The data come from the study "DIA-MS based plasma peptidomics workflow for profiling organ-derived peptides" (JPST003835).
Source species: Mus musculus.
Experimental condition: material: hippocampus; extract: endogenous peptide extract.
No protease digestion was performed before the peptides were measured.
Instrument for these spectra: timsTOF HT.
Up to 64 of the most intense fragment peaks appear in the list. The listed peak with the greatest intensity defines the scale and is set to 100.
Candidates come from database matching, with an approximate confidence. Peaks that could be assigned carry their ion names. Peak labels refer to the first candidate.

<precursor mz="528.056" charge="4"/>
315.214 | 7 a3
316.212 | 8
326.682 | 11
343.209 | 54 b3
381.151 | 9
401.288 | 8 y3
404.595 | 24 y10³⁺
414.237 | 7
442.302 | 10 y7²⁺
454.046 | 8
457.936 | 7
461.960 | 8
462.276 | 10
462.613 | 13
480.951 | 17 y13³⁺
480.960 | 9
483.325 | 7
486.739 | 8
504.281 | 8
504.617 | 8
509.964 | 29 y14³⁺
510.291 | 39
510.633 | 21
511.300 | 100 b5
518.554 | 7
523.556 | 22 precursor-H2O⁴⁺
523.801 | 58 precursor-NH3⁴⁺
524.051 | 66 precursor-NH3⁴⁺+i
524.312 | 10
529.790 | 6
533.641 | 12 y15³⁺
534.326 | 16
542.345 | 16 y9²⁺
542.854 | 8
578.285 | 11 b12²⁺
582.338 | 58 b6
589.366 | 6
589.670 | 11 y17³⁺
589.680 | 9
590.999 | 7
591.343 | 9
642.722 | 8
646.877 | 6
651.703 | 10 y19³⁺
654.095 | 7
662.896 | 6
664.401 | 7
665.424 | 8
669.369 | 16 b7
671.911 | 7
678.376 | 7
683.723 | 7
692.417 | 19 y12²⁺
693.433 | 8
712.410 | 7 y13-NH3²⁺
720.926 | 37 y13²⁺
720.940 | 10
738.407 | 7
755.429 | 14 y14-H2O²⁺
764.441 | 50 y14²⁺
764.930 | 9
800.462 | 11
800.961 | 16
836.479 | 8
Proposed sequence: RSVPAASGGDKEAVARRLLR
Estimated confidence: confident, 99%
Mods: none
Chemical formula: C88H157N33O27
Share of listed intensity explained: 63%
Bond coverage: 11 of 19
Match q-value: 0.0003
Source protein: Neurabin-2 (Ppp1r9b, Q6R891)
Neutral mass: 2108.195 Da
Order taken from the database: S2-V3, P4-A5, G9-D10, V14-R17, L18-R20